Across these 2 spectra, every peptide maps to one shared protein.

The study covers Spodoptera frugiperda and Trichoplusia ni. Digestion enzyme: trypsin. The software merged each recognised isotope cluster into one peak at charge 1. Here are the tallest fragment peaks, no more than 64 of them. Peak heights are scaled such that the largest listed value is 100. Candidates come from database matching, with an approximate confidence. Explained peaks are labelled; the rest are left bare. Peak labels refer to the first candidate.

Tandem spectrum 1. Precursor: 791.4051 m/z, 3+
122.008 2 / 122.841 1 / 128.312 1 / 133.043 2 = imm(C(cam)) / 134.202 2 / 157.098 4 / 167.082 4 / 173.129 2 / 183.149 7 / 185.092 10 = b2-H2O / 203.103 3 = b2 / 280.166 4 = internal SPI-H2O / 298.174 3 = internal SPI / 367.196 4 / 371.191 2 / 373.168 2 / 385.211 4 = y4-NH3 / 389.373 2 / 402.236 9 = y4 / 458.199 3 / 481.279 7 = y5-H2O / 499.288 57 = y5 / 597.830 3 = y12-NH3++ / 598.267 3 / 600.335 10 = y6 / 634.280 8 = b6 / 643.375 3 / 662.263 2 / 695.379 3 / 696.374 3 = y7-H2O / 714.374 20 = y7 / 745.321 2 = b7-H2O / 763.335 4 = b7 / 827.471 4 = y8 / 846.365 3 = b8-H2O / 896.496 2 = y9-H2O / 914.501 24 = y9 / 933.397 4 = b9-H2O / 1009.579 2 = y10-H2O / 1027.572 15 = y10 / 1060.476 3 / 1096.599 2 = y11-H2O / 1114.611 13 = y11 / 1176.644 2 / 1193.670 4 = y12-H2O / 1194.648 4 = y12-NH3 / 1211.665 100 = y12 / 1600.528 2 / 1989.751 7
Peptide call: TTC(cam)TGLETSPIPSLSINTPPGTK (confident, 99%)

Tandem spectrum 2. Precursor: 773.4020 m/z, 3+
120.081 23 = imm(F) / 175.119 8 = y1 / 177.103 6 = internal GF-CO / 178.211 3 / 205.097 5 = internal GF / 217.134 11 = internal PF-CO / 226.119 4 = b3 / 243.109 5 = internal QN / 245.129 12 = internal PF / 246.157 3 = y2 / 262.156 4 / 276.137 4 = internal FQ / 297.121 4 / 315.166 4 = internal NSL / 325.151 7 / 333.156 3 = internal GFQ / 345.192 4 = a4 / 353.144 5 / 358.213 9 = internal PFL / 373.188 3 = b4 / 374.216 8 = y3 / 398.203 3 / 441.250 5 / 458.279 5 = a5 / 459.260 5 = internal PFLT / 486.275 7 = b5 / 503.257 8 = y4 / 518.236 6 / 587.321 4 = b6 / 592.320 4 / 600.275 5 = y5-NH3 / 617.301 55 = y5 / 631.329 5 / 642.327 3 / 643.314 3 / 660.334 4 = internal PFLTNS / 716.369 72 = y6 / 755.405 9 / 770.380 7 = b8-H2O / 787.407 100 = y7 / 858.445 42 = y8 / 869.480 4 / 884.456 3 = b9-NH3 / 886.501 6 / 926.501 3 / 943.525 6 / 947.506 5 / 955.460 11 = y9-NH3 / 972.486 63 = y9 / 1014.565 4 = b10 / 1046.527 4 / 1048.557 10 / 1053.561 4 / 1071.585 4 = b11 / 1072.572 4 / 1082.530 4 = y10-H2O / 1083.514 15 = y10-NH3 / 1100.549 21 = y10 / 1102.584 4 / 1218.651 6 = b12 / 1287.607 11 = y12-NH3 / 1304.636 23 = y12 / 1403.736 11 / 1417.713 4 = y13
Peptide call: GAPFLTNSLLGFQNAAVNEQAR (confident, 99%)

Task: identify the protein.
Survival of motor neuron-related-splicing factor 30 (LOC113508535, A0A7E5X4V4, Trichoplusia ni).

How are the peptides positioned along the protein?
TTCTGLETSPIPSLSINTPPGTK (101-123), GAPFLTNSLLGFQNAAVNEQAR (629-650).

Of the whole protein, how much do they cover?
45 of 728 residues, which is 6%.